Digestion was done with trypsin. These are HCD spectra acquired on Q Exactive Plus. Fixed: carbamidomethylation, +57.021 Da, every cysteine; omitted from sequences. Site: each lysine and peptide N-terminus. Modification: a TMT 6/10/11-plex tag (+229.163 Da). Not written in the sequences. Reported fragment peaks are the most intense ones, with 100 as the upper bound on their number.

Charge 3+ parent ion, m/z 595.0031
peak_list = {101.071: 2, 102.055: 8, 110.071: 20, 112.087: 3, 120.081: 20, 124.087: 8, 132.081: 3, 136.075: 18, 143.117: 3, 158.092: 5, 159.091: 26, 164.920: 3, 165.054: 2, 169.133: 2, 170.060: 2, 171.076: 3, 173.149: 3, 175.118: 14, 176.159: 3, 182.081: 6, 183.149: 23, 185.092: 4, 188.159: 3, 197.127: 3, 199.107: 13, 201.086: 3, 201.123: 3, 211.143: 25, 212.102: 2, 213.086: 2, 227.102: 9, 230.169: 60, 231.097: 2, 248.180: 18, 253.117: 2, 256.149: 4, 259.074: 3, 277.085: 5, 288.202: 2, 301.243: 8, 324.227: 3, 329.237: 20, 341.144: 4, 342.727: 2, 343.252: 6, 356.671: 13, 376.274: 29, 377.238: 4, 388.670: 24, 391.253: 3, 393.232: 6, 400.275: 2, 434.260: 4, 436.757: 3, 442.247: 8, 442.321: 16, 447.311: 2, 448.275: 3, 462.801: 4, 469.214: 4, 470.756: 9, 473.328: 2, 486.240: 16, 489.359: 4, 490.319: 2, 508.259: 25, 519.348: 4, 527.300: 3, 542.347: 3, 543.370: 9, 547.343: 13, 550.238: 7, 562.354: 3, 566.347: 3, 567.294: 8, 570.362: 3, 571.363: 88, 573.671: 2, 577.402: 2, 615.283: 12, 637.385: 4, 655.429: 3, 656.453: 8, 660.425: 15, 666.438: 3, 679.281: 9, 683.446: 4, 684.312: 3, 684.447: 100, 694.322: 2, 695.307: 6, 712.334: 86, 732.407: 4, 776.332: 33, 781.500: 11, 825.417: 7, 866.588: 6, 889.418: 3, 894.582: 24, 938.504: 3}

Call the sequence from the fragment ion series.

The uncharged mass of the precursor at m/z 595.0031 (3+) is 1781.987 Da.

y fragments, read from the C-terminus, starting with one water and one proton (19.018):
y1 175.118: +156.100 = R
y ion 550.238: +375.120 = an unread stretch
y ion 679.281: +129.043 = E
y ion 776.332: +97.051 = P
y ion 889.418: +113.086 = L/I
Remaining mass between the last y ion and MH+: 893.58 = an unread stretch

b series, N-terminal end first, starting from the mass of a proton (1.007):
b1 329.237: +328.230 = V with the terminal +229.16
b2 442.321: +113.084 = L/I
b3 571.363: +129.042 = E
b4 684.447: +113.084 = L/I
b5 781.500: +97.053 = P
b6 894.582: +113.082 = L/I

So far the sequence reads VLELPLLPE<375.120>R, with masses in place of the unread parts. Read L as L or I.

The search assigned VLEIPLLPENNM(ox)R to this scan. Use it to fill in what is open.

NNM(ox) accounts for the 375.120 gap (calc. 375.121).
Total: 1781.991 Da calculated, 1781.987 Da from the precursor.

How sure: 99%
Ions assigned: y1 = 175.118, y4 = 550.238, y5 = 679.281, y6 = 776.332, y6(2+) = 388.670, y7 = 889.418, b1 = 329.237, b2 = 442.321, b3 = 571.363, b4 = 684.447, b5 = 781.500, b6 = 894.582, y1-NH3 = 158.092, y4-CH4SO = 486.240, y5-CH4SO = 615.283, y6-CH4SO = 712.334, y6-CH4SO(2+) = 356.671, y7-CH4SO = 825.417, y8-CH4SO = 938.504, b4-H2O = 666.438, a1 = 301.243, a3 = 543.370, a4 = 656.453, a6 = 866.588, precursor-CH4SO(3+) = 573.671, IPL internal = 324.227, PEN internal = 341.144, immonium E = 102.055, immonium R-NH3 = 112.087, whole tag = 230.169